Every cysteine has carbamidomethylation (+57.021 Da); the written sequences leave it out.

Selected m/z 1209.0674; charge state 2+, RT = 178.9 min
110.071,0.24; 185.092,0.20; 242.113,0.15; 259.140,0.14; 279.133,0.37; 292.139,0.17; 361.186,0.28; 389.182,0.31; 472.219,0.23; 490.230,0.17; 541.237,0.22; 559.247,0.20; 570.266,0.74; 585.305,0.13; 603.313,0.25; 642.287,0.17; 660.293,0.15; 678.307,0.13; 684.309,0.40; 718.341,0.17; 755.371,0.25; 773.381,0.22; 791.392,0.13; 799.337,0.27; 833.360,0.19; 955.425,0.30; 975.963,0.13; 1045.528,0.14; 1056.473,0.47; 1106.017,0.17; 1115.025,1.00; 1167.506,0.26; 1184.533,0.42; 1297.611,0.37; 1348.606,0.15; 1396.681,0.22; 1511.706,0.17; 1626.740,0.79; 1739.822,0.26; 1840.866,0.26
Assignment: STPSGFTLDDVIQTGVDNPGHPY (0.99)
Molecular formula: C106H157N27O38
Error: +0.8 ppm
Protein's organism: Homo sapiens
Observed mass: 2416.120 Da
Order taken from the database: S1-T2, P3-F6, G15-V16, P19-H21, P22-Y23
Annotated peaks: immonium H 110.071; int. PS 185.092; int. PSG 242.113; y_2 279.133; int. PGH 292.139; int. PSGF 389.182; int. PSGFT 490.230; b_6-18 559.247; y_5 570.266; int. PSGFTL 603.313; b_7-18 660.293; b_7 678.307; y_6 684.309; b_8-18 773.381; b_8 791.392; y_7 799.337; y_9 955.425; y_10 1056.473; y_21-18^2+ 1106.017; y_21^2+ 1115.025; y_11-17 1167.506; y_11 1184.533; y_12 1297.611; y_13 1396.681; y_14 1511.706; y_15 1626.740; y_16 1739.822; y_17 1840.866

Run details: Biological source: Homo sapiens. Recorded for this sample: material: prostate tissue (FFPE); method: Super-SILAC spike-in, Q Exactive; extract: whole cell protein extract, FASP, SAX fractionated. Fragmentation | HCD.